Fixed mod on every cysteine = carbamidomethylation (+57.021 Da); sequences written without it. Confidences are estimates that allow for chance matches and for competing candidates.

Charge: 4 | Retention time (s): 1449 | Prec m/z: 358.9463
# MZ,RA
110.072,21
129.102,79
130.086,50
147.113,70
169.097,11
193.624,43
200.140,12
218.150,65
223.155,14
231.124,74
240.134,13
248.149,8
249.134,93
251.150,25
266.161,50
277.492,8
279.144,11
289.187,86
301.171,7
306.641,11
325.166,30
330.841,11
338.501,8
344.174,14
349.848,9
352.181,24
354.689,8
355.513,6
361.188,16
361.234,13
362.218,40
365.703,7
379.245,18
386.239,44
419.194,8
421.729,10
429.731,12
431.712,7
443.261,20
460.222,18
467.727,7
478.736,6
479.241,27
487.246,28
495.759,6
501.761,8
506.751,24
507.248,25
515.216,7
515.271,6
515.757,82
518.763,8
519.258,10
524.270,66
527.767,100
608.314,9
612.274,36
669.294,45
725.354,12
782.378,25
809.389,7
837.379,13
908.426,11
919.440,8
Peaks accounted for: y1 = 147.11, y2 = 218.15, y3 = 289.19, y4 = 386.24, y4++ = 193.62, y5 = 443.26, y8++ = 421.73, y9++ = 479.24, y10++ = 527.77, y10+++ = 352.18, b2 = 266.16, b3 = 379.25, b8++ = 495.76, b8+++ = 330.84, b9++ = 524.27, b9+++ = 349.85, b11++ = 608.31, y1-H2O = 129.10, y1-NH3 = 130.09, y2-H2O = 200.14, y10-H2O++ = 518.76, y10-NH3++ = 519.26, b2-H2O = 248.15, b2-NH3 = 249.13, b3-H2O = 361.23, b3-NH3 = 362.22, b6-NH3++ = 365.70, b7-NH3++ = 429.73, b8-NH3++ = 487.25, b9-NH3++ = 515.76, parent-NH3++++ = 354.69, int(PA) = 169.10, int(HL-CO) = 223.16, int(PAA) = 240.13, int(HL) = 251.15, int(PDRQD) = 612.27, int(PDRQDG) = 669.29, imm H = 110.07
Sequences that fit:
- KHLPDRQDGPAAK | 0.99
Elemental formula: C61H101N21O19 | Theoretical neutral mass: 1431.7583 Da | Precursor error: -1.5 ppm | Bond coverage: 9 of 12 | Neutral mass: 1431.756 Da | Order taken from the database: K1-H2, R6-D8

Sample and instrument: In terms of species, the sample is from Homo sapiens. The proteins had been digested by trypsin. The method of fragmentation was HCD.